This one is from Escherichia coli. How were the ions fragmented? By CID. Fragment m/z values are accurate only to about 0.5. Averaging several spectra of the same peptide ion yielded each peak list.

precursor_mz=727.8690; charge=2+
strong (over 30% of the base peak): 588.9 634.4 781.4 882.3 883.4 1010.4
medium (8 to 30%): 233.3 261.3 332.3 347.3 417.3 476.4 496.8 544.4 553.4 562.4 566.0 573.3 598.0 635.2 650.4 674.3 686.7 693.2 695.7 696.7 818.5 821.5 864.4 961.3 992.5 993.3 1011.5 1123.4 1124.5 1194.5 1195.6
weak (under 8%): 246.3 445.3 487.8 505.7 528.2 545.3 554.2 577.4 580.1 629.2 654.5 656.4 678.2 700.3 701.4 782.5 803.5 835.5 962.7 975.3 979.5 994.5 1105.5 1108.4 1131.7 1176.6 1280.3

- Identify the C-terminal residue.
  Arginine, i.e. R.

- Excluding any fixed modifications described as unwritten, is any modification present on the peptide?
  Yes. On the peptide: oxidation on M7.

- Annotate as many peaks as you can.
  m/z 246.3: y2 +AR
m/z 347.3: y3 +T
m/z 476.4: y4 +E
m/z 577.4: y5 +T
m/z 634.4: y6 +G
m/z 781.4: y7 +M[+15.9949]
m/z 882.3: y8 +T
m/z 1010.4: y9 +Q
m/z 505.7: y9^2+
m/z 1123.4: y10 +L
m/z 562.4: y10^2+
m/z 1194.5: y11 +A
m/z 598.0: y11^2+
m/z 654.5: y12^2+ +L
m/z 261.3: b2 +FL
m/z 332.3: b3 +A
m/z 445.3: b4 +L
m/z 573.3: b5 +Q
m/z 674.3: b6 +T
m/z 821.5: b7 +M[+15.9949]
m/z 979.5: b9 +GT
m/z 1108.4: b10 +E
m/z 864.4: y8-H2O
m/z 992.5: y9-H2O
m/z 1105.5: y10-H2O
m/z 1176.6: y11-H2O
m/z 588.9: y11-H2O^2+
m/z 656.4: b6-H2O
m/z 803.5: b7-H2O
m/z 962.7: b9-NH3
m/z 233.3: a2
m/z 417.3: a4
m/z 782.5: y7 M+1
m/z 883.4: y8 M+1
m/z 1011.5: y9 M+1
m/z 1124.5: y10 M+1
m/z 1195.6: y11 M+1

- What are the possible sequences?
  FLALQTM[+15.9949]GTETAR
Confidence in the match: 99%

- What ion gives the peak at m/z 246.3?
  m/z 246.3 is assigned as y2, that is, the last 2 residues (AR), charge 1+.

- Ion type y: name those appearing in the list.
  y2, y3, y4, y5, y6, y7, y8, y9, y10, y11 and y12.